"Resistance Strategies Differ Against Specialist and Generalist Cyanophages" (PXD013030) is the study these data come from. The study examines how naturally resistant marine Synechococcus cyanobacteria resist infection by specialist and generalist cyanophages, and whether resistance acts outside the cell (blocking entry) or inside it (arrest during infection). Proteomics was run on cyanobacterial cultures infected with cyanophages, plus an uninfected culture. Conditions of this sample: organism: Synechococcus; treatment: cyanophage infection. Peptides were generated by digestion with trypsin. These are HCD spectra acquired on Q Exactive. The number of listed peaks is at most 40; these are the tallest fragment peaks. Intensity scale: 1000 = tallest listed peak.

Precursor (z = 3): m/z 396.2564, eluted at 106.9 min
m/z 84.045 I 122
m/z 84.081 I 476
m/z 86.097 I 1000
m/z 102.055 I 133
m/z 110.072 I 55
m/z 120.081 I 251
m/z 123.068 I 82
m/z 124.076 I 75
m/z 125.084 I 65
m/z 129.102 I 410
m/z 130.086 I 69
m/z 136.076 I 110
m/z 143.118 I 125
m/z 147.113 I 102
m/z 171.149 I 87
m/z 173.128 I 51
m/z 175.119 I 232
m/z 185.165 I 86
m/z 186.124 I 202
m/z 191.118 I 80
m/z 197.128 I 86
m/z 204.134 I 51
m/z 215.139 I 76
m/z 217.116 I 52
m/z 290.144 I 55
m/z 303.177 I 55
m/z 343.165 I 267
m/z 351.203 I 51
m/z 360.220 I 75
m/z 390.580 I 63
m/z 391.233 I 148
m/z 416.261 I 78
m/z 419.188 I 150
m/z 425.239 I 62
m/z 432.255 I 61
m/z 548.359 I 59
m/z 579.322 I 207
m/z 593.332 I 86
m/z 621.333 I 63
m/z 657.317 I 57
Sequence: unassigned
Observed mass: 1185.747 Da